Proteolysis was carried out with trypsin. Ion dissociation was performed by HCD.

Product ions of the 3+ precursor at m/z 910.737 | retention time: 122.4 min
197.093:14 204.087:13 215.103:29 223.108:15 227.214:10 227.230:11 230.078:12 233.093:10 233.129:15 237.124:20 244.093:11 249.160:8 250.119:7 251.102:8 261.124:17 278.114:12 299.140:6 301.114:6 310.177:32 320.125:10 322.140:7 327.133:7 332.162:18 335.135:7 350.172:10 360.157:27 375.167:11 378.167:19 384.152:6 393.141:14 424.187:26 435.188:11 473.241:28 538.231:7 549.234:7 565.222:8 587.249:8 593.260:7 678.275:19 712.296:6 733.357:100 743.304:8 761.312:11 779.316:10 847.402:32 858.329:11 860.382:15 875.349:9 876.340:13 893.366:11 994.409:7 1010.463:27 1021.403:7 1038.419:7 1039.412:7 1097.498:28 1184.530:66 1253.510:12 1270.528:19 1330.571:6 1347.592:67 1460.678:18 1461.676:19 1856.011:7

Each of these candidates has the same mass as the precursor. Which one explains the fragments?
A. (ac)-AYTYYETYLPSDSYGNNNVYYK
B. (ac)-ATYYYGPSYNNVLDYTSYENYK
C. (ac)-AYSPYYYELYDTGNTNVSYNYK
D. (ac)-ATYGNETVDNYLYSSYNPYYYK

Choose D, (ac)-ATYGNETVDNYLYSSYNPYYYK.

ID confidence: 99%
Matched peaks: 197.09 -> b2-H2O, 215.10 -> b2, 223.11 -> int YS-CO, 230.08 -> int DN, 233.09 -> int YS-H2O, 233.13 -> int PY-CO, 237.12 -> y3++, 244.09 -> int NE, 250.12 -> int NY-CO, 251.10 -> int YS, 261.12 -> int PY, 278.11 -> int NY, 299.14 -> int YY-CO, 301.11 -> int GNE, 310.18 -> y2, 322.14 -> int TYG, 327.13 -> int YY, 335.14 -> int YGN, 350.17 -> a3, 360.16 -> b3-H2O, 375.17 -> int YNP, 378.17 -> b3, 393.14 -> int DNY, 424.19 -> int PYY, 435.19 -> b4, 473.24 -> y3, 538.23 -> int YNPY, 549.23 -> b5, 587.25 -> int PYYY, 678.28 -> b6, 733.36 -> y5, 761.31 -> b7-H2O, 779.32 -> b7, 847.40 -> y6, 860.38 -> b8-H2O, 1010.46 -> y7, 1097.50 -> y8, 1184.53 -> y9, 1253.51 -> b11-NH3, 1270.53 -> b11, 1330.57 -> y10-NH3, 1347.59 -> y10, 1460.68 -> y11, 1461.68 -> y11 iso1